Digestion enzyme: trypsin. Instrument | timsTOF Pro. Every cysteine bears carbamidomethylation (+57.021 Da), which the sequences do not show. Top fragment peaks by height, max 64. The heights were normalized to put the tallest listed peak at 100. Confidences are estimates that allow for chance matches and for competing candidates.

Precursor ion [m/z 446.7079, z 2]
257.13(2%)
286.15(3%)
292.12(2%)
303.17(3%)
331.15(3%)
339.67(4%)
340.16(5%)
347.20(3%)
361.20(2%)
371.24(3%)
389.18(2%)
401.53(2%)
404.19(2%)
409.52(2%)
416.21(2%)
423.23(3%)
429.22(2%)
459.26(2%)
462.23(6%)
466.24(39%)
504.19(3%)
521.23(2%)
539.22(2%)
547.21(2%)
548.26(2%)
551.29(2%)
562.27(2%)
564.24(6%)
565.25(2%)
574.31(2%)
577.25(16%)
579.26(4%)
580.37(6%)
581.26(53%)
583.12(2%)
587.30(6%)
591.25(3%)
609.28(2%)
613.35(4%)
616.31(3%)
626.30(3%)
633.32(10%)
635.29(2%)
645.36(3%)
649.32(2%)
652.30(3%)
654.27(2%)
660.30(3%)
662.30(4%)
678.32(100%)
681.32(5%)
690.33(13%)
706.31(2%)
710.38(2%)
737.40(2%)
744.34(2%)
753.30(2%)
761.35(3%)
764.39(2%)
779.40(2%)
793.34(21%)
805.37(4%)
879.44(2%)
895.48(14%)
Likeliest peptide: VDPDYQR
Probability correct: 0.99
Elemental formula: C38H57N11O14
Theoretical neutral mass: 891.4086 Da
Explained intensity: 55%
Cleavages seen: 5 of 6
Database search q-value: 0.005
Neutral mass: 891.401 Da
Order not shown by the fragments: Q6-R7
Labelled peaks:
286.15  y2-NH3
303.17  y2
331.15  y5-NH3++
339.67  y5++
466.24  y3
564.24  y4-NH3
581.26  y4
660.30  y5-H2O
678.32  y5
793.34  y6